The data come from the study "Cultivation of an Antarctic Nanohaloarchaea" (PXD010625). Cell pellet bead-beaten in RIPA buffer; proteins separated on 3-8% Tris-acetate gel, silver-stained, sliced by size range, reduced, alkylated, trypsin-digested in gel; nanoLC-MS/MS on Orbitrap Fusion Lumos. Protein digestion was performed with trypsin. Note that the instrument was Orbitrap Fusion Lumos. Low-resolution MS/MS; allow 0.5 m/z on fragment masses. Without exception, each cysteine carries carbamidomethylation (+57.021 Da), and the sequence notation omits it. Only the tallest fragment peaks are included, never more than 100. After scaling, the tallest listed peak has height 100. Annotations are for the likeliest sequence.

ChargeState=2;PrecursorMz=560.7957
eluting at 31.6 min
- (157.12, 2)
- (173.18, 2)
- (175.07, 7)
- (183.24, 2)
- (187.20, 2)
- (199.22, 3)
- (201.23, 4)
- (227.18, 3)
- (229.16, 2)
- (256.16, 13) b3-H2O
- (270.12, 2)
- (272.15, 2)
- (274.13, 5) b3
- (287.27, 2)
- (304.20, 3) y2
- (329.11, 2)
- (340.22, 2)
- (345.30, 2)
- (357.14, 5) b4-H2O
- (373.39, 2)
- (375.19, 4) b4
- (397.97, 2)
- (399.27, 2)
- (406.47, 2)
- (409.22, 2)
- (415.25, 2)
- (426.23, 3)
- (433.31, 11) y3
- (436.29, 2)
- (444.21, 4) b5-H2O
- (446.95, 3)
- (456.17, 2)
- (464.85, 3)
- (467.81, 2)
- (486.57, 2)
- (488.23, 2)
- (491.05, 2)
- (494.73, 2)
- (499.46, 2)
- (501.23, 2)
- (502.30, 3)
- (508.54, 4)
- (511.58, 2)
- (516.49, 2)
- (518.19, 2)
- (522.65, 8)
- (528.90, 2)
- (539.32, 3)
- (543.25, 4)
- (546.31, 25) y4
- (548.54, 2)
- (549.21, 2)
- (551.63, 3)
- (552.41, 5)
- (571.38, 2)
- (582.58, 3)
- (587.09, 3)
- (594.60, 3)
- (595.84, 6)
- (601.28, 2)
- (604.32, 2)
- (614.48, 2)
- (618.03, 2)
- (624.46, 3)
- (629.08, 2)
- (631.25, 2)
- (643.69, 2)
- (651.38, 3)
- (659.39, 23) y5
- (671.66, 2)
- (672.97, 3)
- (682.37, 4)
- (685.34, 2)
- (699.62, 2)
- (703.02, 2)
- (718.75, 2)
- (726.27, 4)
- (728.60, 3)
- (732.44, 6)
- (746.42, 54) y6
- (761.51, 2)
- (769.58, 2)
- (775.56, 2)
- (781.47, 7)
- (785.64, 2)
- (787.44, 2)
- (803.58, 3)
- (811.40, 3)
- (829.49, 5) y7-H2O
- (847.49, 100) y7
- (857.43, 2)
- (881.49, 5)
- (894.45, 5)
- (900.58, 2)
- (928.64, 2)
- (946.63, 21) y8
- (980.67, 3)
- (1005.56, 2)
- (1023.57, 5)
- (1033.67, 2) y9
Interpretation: SSVTSLLEER
Probability correct: 99%
Other possibilities: none found
Modified residues: none
Neutral mass: 1119.577 Da
Residues the ladder does not order: E9-R10